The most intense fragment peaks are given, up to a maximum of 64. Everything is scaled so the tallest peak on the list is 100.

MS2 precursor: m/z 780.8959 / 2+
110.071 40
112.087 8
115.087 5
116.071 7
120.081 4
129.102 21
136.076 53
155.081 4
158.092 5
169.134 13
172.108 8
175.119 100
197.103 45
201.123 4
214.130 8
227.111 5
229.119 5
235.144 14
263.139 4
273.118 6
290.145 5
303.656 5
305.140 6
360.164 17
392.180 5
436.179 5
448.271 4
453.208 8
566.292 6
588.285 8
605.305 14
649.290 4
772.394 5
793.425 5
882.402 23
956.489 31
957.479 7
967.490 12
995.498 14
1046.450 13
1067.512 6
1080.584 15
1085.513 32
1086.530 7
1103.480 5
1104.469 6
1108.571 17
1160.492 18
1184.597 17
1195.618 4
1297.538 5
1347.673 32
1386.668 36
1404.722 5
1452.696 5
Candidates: {"GRYVEYNLLYDR": "99%"}
Molecular formula: C71H105N19O21; Mass error: +2.6 ppm; Explained intensity: 71%; Bond coverage: 10 of 11; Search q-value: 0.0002; Precursor neutral mass: 1559.777 Da
Ion assignments:
110.071 40 unassigned
112.087 8 Imm-R-NH3
115.087 5 unassigned
116.071 7 unassigned
120.081 4 unassigned
129.102 21 unassigned
136.076 53 Imm-Y
155.081 4 unassigned
158.092 5 y1-NH3
169.134 13 unassigned
172.108 8 unassigned
175.119 100 y1
197.103 45 b2-NH3
201.123 4 internal VE-CO
214.130 8 b2
227.111 5 unassigned
229.119 5 internal VE
235.144 14 internal YV-CO
263.139 4 internal YV
273.118 6 y2-NH3
290.145 5 y2
303.656 5 unassigned
305.140 6 unassigned
360.164 17 b3-NH3
392.180 5 internal YVE
436.179 5 y3-NH3
448.271 4 unassigned
453.208 8 y3
566.292 6 y4
588.285 8 b5-NH3
605.305 14 b5
649.290 4 unassigned
772.394 5 unassigned
793.425 5 y6
882.402 23 b7
956.489 31 y7
957.479 7 unassigned
967.490 12 unassigned
995.498 14 b8
1046.450 13 unassigned
1067.512 6 y8-H2O
1080.584 15 a9
1085.513 32 y8
1086.530 7 unassigned
1103.480 5 unassigned
1104.469 6 unassigned
1108.571 17 b9
1160.492 18 unassigned
1184.597 17 y9
1195.618 4 unassigned
1297.538 5 unassigned
1347.673 32 y10
1386.668 36 b11
1404.722 5 unassigned
1452.696 5 unassigned

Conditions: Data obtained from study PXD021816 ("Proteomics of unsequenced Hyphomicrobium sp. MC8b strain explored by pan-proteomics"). The sample is from Hyphomicrobium sp. MC8b. Sample details: strain: MC8b; material: cells; medium: mineral minimal medium; time: exponential phase; genome: PRJEB40967. Proteolytic enzyme: trypsin. Run on Q Exactive HF.